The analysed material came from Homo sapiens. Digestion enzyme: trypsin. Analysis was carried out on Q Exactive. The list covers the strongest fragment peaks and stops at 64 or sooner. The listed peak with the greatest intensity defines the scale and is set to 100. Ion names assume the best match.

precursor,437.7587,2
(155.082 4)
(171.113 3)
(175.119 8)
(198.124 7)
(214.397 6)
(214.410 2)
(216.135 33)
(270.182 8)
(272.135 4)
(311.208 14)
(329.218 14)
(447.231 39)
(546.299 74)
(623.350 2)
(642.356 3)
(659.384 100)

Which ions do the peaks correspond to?
ion	m/z
y1	175.119
y4	447.231
y5	546.299
y6	659.384
b2	216.135
b3	329.218
y2-17	272.135
y6-17	642.356
b2-18	198.124
b3-18	311.208

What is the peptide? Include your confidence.
1. SKLVSANR (99%)

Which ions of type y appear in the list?
y1, y4, y5 and y6.

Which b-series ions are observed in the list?
b2 and b3.